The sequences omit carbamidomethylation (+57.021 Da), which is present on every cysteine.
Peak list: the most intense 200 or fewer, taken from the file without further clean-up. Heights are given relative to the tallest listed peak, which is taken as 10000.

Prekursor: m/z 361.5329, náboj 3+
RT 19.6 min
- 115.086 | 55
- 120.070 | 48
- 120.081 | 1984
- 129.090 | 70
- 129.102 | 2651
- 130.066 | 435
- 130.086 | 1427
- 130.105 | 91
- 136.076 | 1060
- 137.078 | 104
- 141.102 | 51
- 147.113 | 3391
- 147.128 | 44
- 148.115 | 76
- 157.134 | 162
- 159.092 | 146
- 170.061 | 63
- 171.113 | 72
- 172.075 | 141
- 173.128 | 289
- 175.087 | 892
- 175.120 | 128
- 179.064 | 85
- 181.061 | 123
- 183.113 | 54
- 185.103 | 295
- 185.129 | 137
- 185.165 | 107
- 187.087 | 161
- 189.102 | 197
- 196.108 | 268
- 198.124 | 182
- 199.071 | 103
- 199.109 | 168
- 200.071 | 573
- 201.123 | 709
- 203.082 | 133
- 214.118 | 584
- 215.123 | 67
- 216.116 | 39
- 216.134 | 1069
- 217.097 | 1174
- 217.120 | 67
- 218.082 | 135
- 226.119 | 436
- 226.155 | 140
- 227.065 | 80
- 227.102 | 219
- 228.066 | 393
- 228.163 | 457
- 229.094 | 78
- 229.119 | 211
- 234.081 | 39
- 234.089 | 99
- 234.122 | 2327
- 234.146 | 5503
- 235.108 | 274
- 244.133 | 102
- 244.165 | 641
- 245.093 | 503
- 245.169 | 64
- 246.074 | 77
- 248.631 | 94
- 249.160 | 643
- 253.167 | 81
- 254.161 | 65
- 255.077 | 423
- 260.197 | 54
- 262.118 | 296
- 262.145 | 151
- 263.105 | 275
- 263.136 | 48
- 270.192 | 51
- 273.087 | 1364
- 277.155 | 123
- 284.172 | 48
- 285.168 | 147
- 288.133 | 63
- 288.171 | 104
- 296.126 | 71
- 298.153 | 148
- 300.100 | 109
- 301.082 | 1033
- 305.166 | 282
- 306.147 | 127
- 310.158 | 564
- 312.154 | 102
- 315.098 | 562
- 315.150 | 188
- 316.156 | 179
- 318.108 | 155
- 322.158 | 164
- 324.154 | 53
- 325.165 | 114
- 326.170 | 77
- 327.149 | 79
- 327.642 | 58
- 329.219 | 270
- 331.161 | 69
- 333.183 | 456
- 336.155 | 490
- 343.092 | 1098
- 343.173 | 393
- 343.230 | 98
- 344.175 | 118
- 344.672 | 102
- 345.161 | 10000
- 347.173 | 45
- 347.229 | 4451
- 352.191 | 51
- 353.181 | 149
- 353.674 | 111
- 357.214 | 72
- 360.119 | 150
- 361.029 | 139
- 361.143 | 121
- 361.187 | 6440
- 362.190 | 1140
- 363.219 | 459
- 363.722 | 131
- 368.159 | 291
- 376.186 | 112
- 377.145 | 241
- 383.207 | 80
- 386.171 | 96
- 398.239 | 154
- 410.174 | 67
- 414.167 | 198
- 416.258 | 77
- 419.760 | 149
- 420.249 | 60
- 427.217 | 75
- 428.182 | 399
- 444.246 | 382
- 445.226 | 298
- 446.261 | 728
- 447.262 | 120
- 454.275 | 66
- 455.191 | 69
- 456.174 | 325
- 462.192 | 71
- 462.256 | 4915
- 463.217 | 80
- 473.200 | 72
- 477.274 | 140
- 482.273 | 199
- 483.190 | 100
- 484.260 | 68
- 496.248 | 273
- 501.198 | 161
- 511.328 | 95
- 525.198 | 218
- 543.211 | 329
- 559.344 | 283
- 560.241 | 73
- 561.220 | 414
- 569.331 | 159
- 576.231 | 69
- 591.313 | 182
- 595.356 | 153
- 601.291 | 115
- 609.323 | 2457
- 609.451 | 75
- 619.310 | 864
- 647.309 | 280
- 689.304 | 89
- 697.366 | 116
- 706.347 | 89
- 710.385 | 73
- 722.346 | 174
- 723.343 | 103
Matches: {"EDIRPEVPK": 0.90}
Elemental formula: C47H79N13O16
Mass error: +0.1 ppm
Cleavages seen: 7 of 8
Order not fixed by the main ion series: P5-E6
Annotation:
* 129.10 = y1-H2O
* 130.09 = y1-NH3
* 130.11 = y1-H2O iso1
* 147.11 = y1
* 148.12 = y1 iso1
* 226.16 = y2-H2O
* 227.07 = b2-H2O
* 244.17 = y2
* 245.17 = y2 iso1
* 248.63 = b4-H2O^2+
* 285.17 = y5^2+
* 343.23 = y3
* 363.22 = y6^2+
* 363.72 = y6^2+ iso1
* 419.76 = y7^2+
* 477.27 = y8^2+
* 496.25 = b4-H2O
* 569.33 = y5
* 722.35 = b6-H2O
* 723.34 = b6-H2O iso1

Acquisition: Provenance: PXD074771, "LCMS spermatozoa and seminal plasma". The sample under study is from Equus caballus. Proteins were cut into peptides with trypsin. Instrument used: Q Exactive HF. Fragmentation used: HCD.